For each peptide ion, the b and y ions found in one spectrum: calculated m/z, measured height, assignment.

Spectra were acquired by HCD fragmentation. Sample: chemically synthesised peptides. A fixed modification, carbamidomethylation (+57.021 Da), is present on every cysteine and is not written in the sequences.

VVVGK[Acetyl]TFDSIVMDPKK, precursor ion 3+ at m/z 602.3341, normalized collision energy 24
147.1128 ... 2 y1
199.1441 ... 24 b2
298.2125 ... 3 b3
359.2018 ... 2 y6^2
372.2605 ... 8 y3
487.2875 ... 3 y4
525.3395 ... 2 b5
590.3076 ... 1 y10^2
618.3279 ... 7 y5
640.8314 ... 5 y11^2
717.3964 ... 12 y6
725.8842 ... 6 y12^2
754.3949 ... 34 y13^2
803.9291 ... 100 y14^2
830.4804 ... 2 y7
853.4633 ... 8 y15^2
917.5125 ... 3 y8
975.5146 ... 2 b9
1032.5394 ... 3 y9
1179.6078 ... 3 y10
1280.6555 ... 3 y11

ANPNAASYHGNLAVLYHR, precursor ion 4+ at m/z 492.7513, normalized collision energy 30
175.1190 ... 26 y1
186.0873 ... 63 b2
238.1242 ... 14 y3^2
283.1401 ... 22 b3
294.6663 ... 24 y4^2
312.1779 ... 29 y2
344.2005 ... 12 y5^2
475.2412 ... 98 y3
477.2494 ... 9 y12^3
492.2201 ... 2 b10^2
493.2825 ... 24 y8^2
521.7933 ... 7 y9^2
524.6074 ... 3 y14^3
588.3253 ... 100 y4
590.3227 ... 32 y10^2
594.9727 ... 43 y16^3
671.8544 ... 6 y11^2
687.3937 ... 62 y5
715.3704 ... 24 y12^2
750.8890 ... 32 y13^2
758.4308 ... 37 y6
786.4075 ... 40 y14^2
843.4290 ... 50 y15^2
871.5148 ... 10 y7
985.5578 ... 9 y8
1042.5792 ... 25 y9
1179.6382 ... 6 y10

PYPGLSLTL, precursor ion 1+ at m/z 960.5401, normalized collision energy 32
233.1496 ... 6 y2
261.1234 ... 17 b2
415.1976 ... 10 b4
528.2817 ... 11 b5
615.3137 ... 6 b6
700.4240 ... 100 y7
728.3978 ... 4 b7
863.4873 ... 8 y8

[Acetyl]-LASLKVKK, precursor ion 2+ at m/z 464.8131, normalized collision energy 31
147.1128 ... 100 y1
227.1390 ... 44 b2
275.2078 ... 28 y2
314.1711 ... 34 b3
351.7473 ... 29 y6^2
374.2762 ... 10 y3
387.2658 ... 53 y7^2
427.2551 ... 17 b4
502.3712 ... 28 y4
615.4552 ... 31 y5
654.4185 ... 34 b6
702.4872 ... 62 y6
773.5244 ... 87 y7

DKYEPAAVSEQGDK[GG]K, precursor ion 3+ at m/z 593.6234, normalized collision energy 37
147.1128 ... 19 y1
244.1292 ... 23 b2
317.1476 ... 14 b5^2
352.6661 ... 6 b6^2
388.1847 ... 5 b7^2
389.2507 ... 45 y2
407.1925 ... 12 b3
504.2776 ... 35 y3
536.2351 ... 49 b4
561.2991 ... 82 y4
633.2878 ... 7 b5
689.3577 ... 21 y5
704.3250 ... 53 b6
775.3621 ... 100 b7
818.4003 ... 15 y6
874.4305 ... 20 b8
905.4323 ... 63 y7
961.4625 ... 6 b9
1004.5007 ... 8 y8
1075.5378 ... 5 y9

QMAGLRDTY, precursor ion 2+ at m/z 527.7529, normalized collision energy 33
182.0812 ... 16 y1
260.1064 ... 4 b2
283.1288 ... 2 y2
329.1787 ... 1 b6^2
331.1435 ... 3 b3
362.6848 ... 1 y6^2
398.2034 ... 2 y7^2
437.2160 ... 11 b8^2
554.2569 ... 20 y4
667.3409 ... 11 y5
724.3624 ... 52 y6
795.3995 ... 100 y7
873.4247 ... 1 b8
926.4400 ... 14 y8

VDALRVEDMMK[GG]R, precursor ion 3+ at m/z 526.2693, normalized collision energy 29
175.1190 ... 4 y1
215.1026 ... 10 b2
286.1397 ... 2 b3
417.2568 ... 3 y2
548.2973 ... 5 y3
589.7921 ... 4 y8^2
646.3341 ... 9 y9^2
679.3378 ... 6 y4
681.8527 ... 66 y10^2
739.3661 ... 100 y11^2
794.3647 ... 3 y5
898.4629 ... 4 b8
923.4073 ... 1 y6
1022.4758 ... 1 y7

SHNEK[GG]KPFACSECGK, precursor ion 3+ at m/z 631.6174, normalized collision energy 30
147.1128 ... 5 y1
204.1343 ... 8 y2
225.0982 ... 98 b2
339.1411 ... 13 b3
364.1649 ... 16 y3
419.7119 ... 11 b6^2
468.1837 ... 11 b4
493.2075 ... 3 y4
528.2179 ... 43 y9^2
541.7725 ... 11 b8^2
577.2911 ... 9 b9^2
580.2396 ... 10 y5
592.2654 ... 10 y10^2
710.3217 ... 22 b5
713.3343 ... 19 y11^2
740.2702 ... 21 y6
765.3437 ... 5 b12^2
777.8556 ... 22 y12^2
811.3073 ... 30 y7
834.8771 ... 100 y13^2
838.4166 ... 14 b6
873.8698 ... 8 b14^2
958.3757 ... 16 y8
1055.4285 ... 58 y9
1183.5234 ... 6 y10